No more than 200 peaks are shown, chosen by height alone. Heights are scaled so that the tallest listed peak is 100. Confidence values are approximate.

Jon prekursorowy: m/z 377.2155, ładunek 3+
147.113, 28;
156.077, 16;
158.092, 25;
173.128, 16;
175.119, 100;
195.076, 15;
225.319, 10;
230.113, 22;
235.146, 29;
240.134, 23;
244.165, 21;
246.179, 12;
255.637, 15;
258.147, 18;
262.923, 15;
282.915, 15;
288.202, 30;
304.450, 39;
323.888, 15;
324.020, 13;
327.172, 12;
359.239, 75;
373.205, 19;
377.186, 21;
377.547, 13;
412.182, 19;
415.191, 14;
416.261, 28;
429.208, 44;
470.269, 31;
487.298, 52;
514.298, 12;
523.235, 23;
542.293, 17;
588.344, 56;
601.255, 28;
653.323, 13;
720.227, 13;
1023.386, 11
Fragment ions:
175.119 y1 +R
288.202 y2 +L
359.239 y3 +A
487.298 y4 +Q
588.344 y5 +T
258.147 b2 +KE
429.208 b4 +NG
542.293 b5 +I
158.092 y1-NH3
470.269 y4-NH3
240.134 b2-H2O
412.182 b4-NH3
514.298 a5
230.113 int. TQ
Rank 1: KENGITQALR
Probability correct: 99%
Modifications: none
Formula: C47H84N16O16
Error: -0.4 ppm
Bonds covered: 7 of 9
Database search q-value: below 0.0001
Protein's organism: Homo sapiens
Neutral mass: 1128.625 Da
Stretches of unproven order: K1-E2, N3-G4

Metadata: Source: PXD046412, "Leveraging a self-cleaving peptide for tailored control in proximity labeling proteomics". Material from Homo sapiens was analysed. The study tests a T2A self-cleaving peptide and a non-cleavable mutant as matched controls for TurboID proximity labeling, so that the protein of interest is present in both experimental and control setups. It is applied to find interactors of the glucocorticoid receptor and the SARS-CoV-2 nucleocapsid and NSP7 proteins in doxycycline-inducible human cells. Experimental condition: material: cells; extract: streptavidin pull-down of biotinylated proteins. Protease: trypsin. Recorded on Q Exactive HF. Note that fragments of known charge are reported as if singly charged.